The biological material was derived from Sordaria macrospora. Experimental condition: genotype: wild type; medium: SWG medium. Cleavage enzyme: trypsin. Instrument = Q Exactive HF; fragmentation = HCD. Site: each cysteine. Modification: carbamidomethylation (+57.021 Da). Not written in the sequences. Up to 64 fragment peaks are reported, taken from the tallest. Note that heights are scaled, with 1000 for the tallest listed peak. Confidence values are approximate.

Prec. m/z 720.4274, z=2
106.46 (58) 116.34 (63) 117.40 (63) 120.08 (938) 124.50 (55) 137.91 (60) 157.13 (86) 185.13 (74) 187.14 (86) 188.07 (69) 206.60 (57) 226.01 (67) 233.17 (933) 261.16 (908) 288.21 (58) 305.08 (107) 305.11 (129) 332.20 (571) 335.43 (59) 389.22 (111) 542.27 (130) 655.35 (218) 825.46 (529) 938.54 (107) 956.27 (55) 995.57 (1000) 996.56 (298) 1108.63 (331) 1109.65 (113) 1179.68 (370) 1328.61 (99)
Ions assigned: 120.08 = F immonium; 157.13 = LA-CO internal; 185.13 = LA internal; 233.17 = a2; 261.16 = b2; 332.20 = b3; 542.27 = y4; 655.35 = y5; 825.46 = y7; 938.54 = y8; 995.57 = y9; 1108.63 = y10; 1179.68 = y11
Plausible peptides: {"FLALGLGLLYFGR": 0.99}
Mods: none
Chemical formula: C72H110N16O15
Monoisotopic mass: 1438.8337 Da
Precursor mass error: +4.6 ppm
Share of listed intensity explained: 79%
Taxon: Sordaria macrospora
Stretches of unproven order: F1-L2, G7-L8, Y10-R13